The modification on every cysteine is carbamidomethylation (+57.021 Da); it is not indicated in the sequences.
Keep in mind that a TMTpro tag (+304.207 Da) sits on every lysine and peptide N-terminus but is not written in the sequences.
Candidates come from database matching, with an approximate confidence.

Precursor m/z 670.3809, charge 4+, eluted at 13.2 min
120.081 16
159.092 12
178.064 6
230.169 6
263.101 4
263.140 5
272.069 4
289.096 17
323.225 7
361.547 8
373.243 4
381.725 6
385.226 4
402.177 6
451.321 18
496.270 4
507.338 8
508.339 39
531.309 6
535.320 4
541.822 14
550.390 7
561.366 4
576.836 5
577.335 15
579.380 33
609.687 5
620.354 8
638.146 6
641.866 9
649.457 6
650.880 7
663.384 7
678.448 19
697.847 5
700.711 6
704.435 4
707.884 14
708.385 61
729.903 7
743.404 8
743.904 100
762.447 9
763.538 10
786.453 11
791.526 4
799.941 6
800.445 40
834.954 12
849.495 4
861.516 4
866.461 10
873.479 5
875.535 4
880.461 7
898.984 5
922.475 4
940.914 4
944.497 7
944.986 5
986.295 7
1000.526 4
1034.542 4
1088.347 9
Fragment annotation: y1 +K 451.321, y2 +G 508.339, y3 +A 579.380, y4 +V 678.448, y5 +L 791.526, b4^2 541.822, b5^2 +A 577.335, b6^2 +F 650.880, b7^2 +D 708.385, b8^2 +A 743.904, b9^2 +I 800.445, b10^2 +C 880.461, b11^2 +Q 944.497, y3-H2O 561.366, b6-H2O^2 641.866, internal-FD 263.101, internal-CQ 289.096, internal-ICQ 402.177, imm F 120.081
Suggested sequence: SKEEAFDAICQLVAGK, firm, 99%
Calculated mass: 2677.4931 Da; Precursor mass error: +0.5 ppm; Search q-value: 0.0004; From protein: Tubulin polymerization-promoting protein family member 3 (TPPP3, Q9BW30); Residues: 91-106; Species: Homo sapiens; Neutral mass: 2677.494 Da; Order taken from the database: S1-E4

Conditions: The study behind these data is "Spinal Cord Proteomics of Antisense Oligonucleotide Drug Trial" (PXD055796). Taxon: Homo sapiens. Experimental condition: run type: fraction series; material: spinal cord tissue; extract: high-pH reversed-phase peptide fraction; fraction: 28. The proteins were cleaved with trypsin. MS2 spectra: HCD, acquired on Orbitrap Astral.